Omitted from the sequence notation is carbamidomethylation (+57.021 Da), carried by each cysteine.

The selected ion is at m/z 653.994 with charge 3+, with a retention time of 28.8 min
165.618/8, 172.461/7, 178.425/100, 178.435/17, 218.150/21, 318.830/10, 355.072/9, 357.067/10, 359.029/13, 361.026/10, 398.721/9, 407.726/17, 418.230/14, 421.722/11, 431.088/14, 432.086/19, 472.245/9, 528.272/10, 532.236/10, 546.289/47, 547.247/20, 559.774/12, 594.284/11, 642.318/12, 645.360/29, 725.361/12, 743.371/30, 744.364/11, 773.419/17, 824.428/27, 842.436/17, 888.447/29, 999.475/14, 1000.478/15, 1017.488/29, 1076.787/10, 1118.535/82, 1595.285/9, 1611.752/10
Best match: EGKQVGSGVTT(+27.99)DQVQAEAK, probability 90%
Formula: C80H134N24O33
Matched intensity: 57%
Bond coverage: 9 of 18
Neutral mass: 1958.960 Da
Order taken from the database: E1-G8, A16-E17, A18-K19
Ion assignments: y2 (218.150), y4 (418.230), b9^2 (421.722), b10^2 (472.245), y5-H2O (528.272), y5 (546.289), y10^2 (559.774), b12^2 (594.284), y6 (645.360), b8-H2O (725.361), b8 (743.371), y7 (773.419), b9-H2O (824.428), b9 (842.436), y8 (888.447), y9-H2O (999.475), y9-NH3 (1000.478), y9 (1017.488), y10 (1118.535)

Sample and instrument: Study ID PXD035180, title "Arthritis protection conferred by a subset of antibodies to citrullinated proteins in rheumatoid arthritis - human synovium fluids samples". Species: Homo sapiens. Experimental condition: material: synovial fluid, immunoprecipitated; clinical group: rheumatoid arthritis. The protease here was trypsin. Spectra from Orbitrap Fusion Lumos, fragmentation method HCD.